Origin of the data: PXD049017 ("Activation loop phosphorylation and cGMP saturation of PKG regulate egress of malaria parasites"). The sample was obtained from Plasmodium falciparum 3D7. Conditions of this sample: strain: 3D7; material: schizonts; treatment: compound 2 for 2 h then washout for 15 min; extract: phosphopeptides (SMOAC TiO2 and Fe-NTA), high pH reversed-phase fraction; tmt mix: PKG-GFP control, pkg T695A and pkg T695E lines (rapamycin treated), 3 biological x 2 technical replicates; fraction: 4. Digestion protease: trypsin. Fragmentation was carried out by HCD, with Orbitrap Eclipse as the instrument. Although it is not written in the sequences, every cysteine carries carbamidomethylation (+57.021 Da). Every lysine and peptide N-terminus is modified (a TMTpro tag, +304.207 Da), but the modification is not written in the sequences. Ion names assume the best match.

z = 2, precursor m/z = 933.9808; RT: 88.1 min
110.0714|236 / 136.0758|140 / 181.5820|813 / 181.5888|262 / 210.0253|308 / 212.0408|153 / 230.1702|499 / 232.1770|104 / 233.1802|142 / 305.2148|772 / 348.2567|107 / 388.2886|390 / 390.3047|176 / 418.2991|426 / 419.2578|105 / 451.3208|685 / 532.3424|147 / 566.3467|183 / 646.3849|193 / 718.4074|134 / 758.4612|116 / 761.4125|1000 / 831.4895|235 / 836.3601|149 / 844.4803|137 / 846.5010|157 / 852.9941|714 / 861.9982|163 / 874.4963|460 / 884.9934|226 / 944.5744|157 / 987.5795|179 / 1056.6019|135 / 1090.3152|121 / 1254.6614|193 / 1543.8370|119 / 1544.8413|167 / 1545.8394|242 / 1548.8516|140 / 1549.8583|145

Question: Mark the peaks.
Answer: 451.32 y1; 566.35 y2; 418.30 b1; 532.34 b2; 646.38 b3; 761.41 b4; 874.50 b5; 987.58 b6; 1056.60 b7-H3PO4; 390.30 a1; 846.50 a5; 884.99 parent-H3PO4++; 305.21 whole tag

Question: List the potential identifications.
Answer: LNNDILS(+79.97)M(+15.99)DK
Certainty: high, 99%

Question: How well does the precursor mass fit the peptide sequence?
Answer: Theoretical m/z = 933.9800, thus error = +0.8 ppm.

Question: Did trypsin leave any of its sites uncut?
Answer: The peptide contains none.